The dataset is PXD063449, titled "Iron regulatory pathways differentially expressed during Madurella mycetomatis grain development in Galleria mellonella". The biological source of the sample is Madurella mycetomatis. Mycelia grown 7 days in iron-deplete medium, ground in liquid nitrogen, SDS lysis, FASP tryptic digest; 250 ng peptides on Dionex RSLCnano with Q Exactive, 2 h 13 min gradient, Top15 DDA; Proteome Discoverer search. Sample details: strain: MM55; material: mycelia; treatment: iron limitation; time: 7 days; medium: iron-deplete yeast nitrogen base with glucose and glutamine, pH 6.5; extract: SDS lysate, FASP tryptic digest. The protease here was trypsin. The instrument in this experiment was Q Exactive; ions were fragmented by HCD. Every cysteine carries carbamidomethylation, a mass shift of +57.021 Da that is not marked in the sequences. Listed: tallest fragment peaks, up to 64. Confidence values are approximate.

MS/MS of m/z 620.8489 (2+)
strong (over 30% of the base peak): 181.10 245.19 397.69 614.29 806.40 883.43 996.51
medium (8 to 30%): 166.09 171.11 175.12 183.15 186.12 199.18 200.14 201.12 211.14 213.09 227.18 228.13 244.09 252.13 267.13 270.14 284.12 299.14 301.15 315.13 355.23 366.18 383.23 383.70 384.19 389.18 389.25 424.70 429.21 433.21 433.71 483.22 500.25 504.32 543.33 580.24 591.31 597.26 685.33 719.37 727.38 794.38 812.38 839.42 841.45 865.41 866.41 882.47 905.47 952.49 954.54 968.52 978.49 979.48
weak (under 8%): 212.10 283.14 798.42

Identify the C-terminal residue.
That is leucine or isoleucine (L/I).

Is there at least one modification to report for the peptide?
The answer is no.

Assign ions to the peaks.
245.19  y2
186.12  b2
301.15  b3
429.21  b4
500.25  b5
614.29  b6
812.38  b8
883.43  b9
996.51  b10
227.18  y2-H2O
283.14  b3-H2O
284.12  b3-NH3
483.22  b5-NH3
597.26  b6-NH3
299.14  b6-NH3^2
794.38  b8-H2O
397.69  b8-H2O^2
865.41  b9-H2O
866.41  b9-NH3
433.21  b9-H2O^2
433.71  b9-NH3^2
978.49  b10-H2O
979.48  b10-NH3
968.52  a10
212.10  internal NP
244.09  internal DQ
252.13  internal PTA-H2O
270.14  internal PTA
315.13  internal DQA
383.23  internal PTAL
384.19  internal ANPT

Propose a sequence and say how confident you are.
GKDQANPTALLL
ID confidence: secure, 99%

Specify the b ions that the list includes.
b2, b3, b4, b5, b6, b8, b9 and b10.